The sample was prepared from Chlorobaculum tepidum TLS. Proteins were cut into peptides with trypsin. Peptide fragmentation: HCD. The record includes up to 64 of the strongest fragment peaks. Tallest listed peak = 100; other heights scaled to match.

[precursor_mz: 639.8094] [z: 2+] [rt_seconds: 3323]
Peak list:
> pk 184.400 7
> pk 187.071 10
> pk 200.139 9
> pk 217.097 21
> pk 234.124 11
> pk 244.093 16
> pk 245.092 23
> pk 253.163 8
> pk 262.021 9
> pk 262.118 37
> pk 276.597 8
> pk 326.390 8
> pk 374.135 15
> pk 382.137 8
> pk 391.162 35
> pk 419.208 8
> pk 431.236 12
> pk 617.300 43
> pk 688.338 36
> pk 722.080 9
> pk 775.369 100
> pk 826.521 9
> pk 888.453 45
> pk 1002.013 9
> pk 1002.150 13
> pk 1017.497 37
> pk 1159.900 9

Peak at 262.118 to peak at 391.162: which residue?
A residue mass of 129.043, that of glutamate (E), matches the observed gap of 129.044.

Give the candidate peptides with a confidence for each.
FNELSAGEQQR
Assignment confidence: 0.99
Runners-up: -

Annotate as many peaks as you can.
431.24 y3 | 617.30 y5 | 688.34 y6 | 775.37 y7 | 888.45 y8 | 1017.50 y9 | 262.12 b2 | 391.16 b3 | 245.09 b2-NH3 | 374.14 b3-NH3 | 234.12 a2 | 187.07 int. GE | 244.09 int. NE

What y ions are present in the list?
y3, y5, y6, y7, y8 and y9.